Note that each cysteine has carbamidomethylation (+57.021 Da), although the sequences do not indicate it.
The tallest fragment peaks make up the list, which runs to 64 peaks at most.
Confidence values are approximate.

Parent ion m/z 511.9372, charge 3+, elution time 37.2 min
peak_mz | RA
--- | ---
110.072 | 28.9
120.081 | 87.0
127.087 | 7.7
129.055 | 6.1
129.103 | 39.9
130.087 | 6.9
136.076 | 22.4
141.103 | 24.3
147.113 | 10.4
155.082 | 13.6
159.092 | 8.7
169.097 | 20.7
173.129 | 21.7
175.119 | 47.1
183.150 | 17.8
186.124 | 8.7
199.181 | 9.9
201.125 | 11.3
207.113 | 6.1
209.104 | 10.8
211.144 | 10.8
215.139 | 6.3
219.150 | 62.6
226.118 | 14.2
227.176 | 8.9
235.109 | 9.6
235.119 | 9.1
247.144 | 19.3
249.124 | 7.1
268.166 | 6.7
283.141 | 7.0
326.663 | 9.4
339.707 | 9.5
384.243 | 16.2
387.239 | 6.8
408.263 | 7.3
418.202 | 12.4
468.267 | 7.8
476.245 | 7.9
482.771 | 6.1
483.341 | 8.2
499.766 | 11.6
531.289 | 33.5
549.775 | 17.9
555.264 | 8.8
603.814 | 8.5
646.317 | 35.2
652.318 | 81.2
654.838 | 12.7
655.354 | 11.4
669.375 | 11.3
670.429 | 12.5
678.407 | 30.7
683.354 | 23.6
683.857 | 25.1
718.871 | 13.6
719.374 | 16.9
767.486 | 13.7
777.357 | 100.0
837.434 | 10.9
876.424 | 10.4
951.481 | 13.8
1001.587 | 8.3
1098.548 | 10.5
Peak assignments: 175.119 [y1]; 418.202 [y3]; 555.264 [y4]; 652.318 [y5]; 326.663 [y5++]; 837.434 [y7]; 951.481 [y8]; 476.245 [y8++]; 1098.548 [y9]; 549.775 [y9++]; 654.838 [y11++]; 683.354 [y12++]; 718.871 [y13++]; 169.097 [b2]; 226.118 [b3]; 141.103 [a2]; 268.166 [internal-GPL]; 110.072 [immonium H]; 120.081 [immonium F]; 683.857 [y12++ isotope]; 719.374 [y13++ isotope]
Rank 1: PAGPLFNGKPHQDR
Posterior probability: 0.99
Other possibilities: none
PTMs: none
Formula: C68H104N22O19
Calculated monoisotopic mass: 1532.7848 Da
Precursor mass error: +3.2 ppm
Bonds covered: 10 of 13
Taxon: Homo sapiens
Neutral mass: 1532.790 Da
Order not shown by the fragments: P4-L5, G8-K9, Q12-D13

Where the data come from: Sample species: Homo sapiens. The data were collected using HCD fragmentation.